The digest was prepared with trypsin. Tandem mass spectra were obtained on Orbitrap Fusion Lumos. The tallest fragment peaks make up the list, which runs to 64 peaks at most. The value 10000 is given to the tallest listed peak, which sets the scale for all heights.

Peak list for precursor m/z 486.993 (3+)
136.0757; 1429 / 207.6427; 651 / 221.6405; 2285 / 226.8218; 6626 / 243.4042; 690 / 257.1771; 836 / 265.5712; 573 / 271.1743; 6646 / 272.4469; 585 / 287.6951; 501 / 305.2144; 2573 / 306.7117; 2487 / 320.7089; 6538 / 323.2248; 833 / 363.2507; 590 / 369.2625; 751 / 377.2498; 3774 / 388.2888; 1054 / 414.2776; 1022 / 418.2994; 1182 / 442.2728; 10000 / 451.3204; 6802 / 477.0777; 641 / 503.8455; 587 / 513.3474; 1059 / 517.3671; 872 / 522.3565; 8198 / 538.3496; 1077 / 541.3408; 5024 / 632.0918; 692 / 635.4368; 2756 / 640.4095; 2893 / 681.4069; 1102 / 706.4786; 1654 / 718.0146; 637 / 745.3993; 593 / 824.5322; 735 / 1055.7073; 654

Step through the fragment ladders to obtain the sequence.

Precursor m/z 486.993 at 3+ works out to 1457.957 Da neutral mass.

y series | from C-terminus | start H2O + H+ (19.018):
y1 451.3204: +432.3026 = K(+304.21)
y2 522.3565: +71.0361 = A
y3 635.4368: +113.0803 = L/I
y4 706.4786: +71.0418 = A
Final y -> MH+: 752.49 = residues not identified by this step

From a start of one proton (1.007), the b ions read from the N-terminal end:
b1 442.2728: +441.2655 = H with the terminal +304.21
b2 541.3408: +99.0680 = V
b3 640.4095: +99.0687 = V
b5 824.5322: +184.1227 = tentatively A + L/I, order unknown
Last b -> MH+ - H2O (whole peptide): 616.42 = residues not identified by this step

Across the two ladders, b 640.4095 to the complement of y 706.4786: 113.08 = L/I

Peptide match (+304.21)-HVVLAIAK(+304.21); calc. mass 1457.958 Da. Note that the steps do not separate L from I.

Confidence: high
Peak assignments: {"221.6405": "b(1)++", "271.1743": "b(2)++", "305.2144": "tag ion", "320.7089": "b(3)++", "377.2498": "b(4)++", "414.2776": "a(1)", "442.2728": "b(1)", "451.3204": "y(1)", "513.3474": "a(2)", "522.3565": "y(2)", "541.3408": "b(2)", "635.4368": "y(3)", "640.4095": "b(3)", "706.4786": "y(4)", "824.5322": "b(5)"}